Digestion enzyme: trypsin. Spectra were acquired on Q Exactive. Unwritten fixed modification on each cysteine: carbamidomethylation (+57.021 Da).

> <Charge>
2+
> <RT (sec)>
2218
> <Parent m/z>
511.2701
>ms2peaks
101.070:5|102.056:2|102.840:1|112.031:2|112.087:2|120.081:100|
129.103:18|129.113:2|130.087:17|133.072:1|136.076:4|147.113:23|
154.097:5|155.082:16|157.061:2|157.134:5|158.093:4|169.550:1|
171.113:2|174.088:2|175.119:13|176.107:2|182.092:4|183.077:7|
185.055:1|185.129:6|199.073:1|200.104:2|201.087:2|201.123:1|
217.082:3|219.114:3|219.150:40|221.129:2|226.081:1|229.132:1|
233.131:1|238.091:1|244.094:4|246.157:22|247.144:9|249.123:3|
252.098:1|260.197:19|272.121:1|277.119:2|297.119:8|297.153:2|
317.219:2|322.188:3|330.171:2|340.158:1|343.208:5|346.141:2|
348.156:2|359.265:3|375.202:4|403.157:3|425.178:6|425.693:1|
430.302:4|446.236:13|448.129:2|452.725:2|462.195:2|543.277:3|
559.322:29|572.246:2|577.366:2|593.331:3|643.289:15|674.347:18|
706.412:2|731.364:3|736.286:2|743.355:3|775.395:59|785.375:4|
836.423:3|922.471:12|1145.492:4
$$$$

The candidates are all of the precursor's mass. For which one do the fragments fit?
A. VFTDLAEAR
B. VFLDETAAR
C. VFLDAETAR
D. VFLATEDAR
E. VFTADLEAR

A: VFTDLAEAR. Matched b and y ion counts: 9 for A, 5 for B, 5 for C, 5 for D and 7 for E.

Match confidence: 99%
Ions assigned: 175.12 y1; 246.16 y2; 375.20 y3; 446.24 y4; 559.32 y5; 674.35 y6; 775.40 y7; 922.47 y8; 247.14 b2; 158.09 y1-NH3; 229.13 b2-H2O; 219.15 a2; 157.13 int LA-CO; 183.08 int AE-H2O; 185.13 int LA; 199.07 int TD-H2O; 201.09 int AE; 217.08 int TD; 221.13 int FT-CO; 249.12 int FT; 102.06 immonium E; 112.09 immonium R-NH3; 120.08 immonium F; 129.11 immonium R